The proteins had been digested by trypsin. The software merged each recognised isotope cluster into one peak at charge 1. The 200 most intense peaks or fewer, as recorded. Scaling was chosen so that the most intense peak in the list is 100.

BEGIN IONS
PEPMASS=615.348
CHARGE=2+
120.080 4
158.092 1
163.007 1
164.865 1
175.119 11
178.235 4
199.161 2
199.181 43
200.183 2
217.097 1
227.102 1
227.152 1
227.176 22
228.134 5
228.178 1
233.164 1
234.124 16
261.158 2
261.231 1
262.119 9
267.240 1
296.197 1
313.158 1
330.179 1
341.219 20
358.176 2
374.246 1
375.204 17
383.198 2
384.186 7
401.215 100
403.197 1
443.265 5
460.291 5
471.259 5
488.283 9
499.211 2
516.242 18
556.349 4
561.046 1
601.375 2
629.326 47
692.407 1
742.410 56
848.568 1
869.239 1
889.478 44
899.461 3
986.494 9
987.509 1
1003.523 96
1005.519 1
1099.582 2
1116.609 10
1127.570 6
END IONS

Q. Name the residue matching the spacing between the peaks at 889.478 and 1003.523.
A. The spacing comes out at 114.045. That corresponds to asparagine (N), residue mass 114.043.

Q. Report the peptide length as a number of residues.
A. The peptide is 10 residues long.

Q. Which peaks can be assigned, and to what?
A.
ion	m/z
y1	175.119
y3	401.215
y4	516.242
y5	629.326
y6	742.410
y7	889.478
y8	1003.523
y9	1116.609
b2	227.176
b3	341.219
b4	488.283
b5	601.375
y1-NH3	158.092
y3-NH3	384.186
y4-NH3	499.211
y8-NH3	986.494
y9-NH3	1099.582
b4-NH3	471.259
a2	199.181
a4	460.291
internal PE	227.102
internal LN	228.134
internal FL-CO	233.164
internal NF-CO	234.124
internal FL	261.158
internal NF	262.119
internal FLL	374.246
internal LNF	375.204
immonium F	120.080
a2 iso1	200.183
b2 iso1	228.178

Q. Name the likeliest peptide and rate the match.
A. LLNFLLDPER (99%)

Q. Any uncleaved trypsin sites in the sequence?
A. Zero missed sites.